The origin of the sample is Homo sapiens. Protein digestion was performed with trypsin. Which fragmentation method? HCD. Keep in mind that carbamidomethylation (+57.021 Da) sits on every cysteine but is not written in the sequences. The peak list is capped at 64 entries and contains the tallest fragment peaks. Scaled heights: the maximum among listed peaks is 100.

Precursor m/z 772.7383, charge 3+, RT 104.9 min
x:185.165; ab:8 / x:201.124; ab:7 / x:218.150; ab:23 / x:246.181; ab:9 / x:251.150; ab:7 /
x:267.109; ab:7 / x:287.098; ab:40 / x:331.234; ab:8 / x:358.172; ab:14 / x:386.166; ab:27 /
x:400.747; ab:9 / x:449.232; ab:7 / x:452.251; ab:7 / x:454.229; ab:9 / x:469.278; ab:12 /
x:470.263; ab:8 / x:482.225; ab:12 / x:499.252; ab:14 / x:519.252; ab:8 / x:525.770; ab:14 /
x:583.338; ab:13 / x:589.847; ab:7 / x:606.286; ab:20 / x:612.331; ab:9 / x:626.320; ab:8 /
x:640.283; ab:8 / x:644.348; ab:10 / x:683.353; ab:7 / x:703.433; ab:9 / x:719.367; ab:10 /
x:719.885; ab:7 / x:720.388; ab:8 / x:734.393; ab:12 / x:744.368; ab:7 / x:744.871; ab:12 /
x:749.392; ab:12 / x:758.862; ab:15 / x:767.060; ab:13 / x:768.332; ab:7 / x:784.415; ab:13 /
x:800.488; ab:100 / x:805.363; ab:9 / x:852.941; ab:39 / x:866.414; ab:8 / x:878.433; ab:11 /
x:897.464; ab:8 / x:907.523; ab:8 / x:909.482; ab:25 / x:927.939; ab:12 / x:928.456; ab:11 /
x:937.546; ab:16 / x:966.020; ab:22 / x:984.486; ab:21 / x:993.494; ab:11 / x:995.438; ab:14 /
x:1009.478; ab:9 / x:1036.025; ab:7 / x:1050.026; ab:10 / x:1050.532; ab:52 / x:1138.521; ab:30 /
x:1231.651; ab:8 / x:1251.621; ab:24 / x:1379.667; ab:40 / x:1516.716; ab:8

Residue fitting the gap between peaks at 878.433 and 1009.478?
The residue mass of methionine (M) is 131.040, which matches the gap of 131.045.

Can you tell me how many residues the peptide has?
It contains 21 residues.

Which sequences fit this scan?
{"DGNVLLHEMQ[Deamidated]IQHPTASLIAK": "99%"}

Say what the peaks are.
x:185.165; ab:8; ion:unassigned / x:201.124; ab:7; ion:y2-NH3 / x:218.150; ab:23; ion:y2 / x:246.181; ab:9; ion:unassigned / x:251.150; ab:7; ion:int LH /
x:267.109; ab:7; ion:int HE / x:287.098; ab:40; ion:b3 / x:331.234; ab:8; ion:y3 / x:358.172; ab:14; ion:a4 / x:386.166; ab:27; ion:b4 /
x:400.747; ab:9; ion:y8^2+ / x:449.232; ab:7; ion:unassigned / x:452.251; ab:7; ion:unassigned / x:454.229; ab:9; ion:unassigned / x:469.278; ab:12; ion:y9^2+ /
x:470.263; ab:8; ion:int PTASL / x:482.225; ab:12; ion:b5-NH3 / x:499.252; ab:14; ion:b5 / x:519.252; ab:8; ion:unassigned / x:525.770; ab:14; ion:unassigned /
x:583.338; ab:13; ion:unassigned / x:589.847; ab:7; ion:y11^2+ / x:606.286; ab:20; ion:unassigned / x:612.331; ab:9; ion:b6 / x:626.320; ab:8; ion:unassigned /
x:640.283; ab:8; ion:unassigned / x:644.348; ab:10; ion:unassigned / x:683.353; ab:7; ion:unassigned / x:703.433; ab:9; ion:y7 / x:719.367; ab:10; ion:unassigned /
x:719.885; ab:7; ion:y13^2+ / x:720.388; ab:8; ion:y13^2+ M+1 / x:734.393; ab:12; ion:y20^3+ / x:744.368; ab:7; ion:unassigned / x:744.871; ab:12; ion:unassigned /
x:749.392; ab:12; ion:b7 / x:758.862; ab:15; ion:b13^2+ / x:767.060; ab:13; ion:precursor-NH3^3+ / x:768.332; ab:7; ion:unassigned / x:784.415; ab:13; ion:y14^2+ /
x:800.488; ab:100; ion:y8 / x:805.363; ab:9; ion:unassigned / x:852.941; ab:39; ion:y15^2+ / x:866.414; ab:8; ion:unassigned / x:878.433; ab:11; ion:b8 /
x:897.464; ab:8; ion:unassigned / x:907.523; ab:8; ion:unassigned / x:909.482; ab:25; ion:y16^2+ / x:927.939; ab:12; ion:b17-H2O^2+ / x:928.456; ab:11; ion:unassigned /
x:937.546; ab:16; ion:y9 / x:966.020; ab:22; ion:y17^2+ / x:984.486; ab:21; ion:b18-H2O^2+ / x:993.494; ab:11; ion:b18^2+ / x:995.438; ab:14; ion:unassigned /
x:1009.478; ab:9; ion:b9 / x:1036.025; ab:7; ion:unassigned / x:1050.026; ab:10; ion:b19^2+ / x:1050.532; ab:52; ion:unassigned / x:1138.521; ab:30; ion:b10 /
x:1231.651; ab:8; ion:unassigned / x:1251.621; ab:24; ion:unassigned / x:1379.667; ab:40; ion:b12 / x:1516.716; ab:8; ion:b13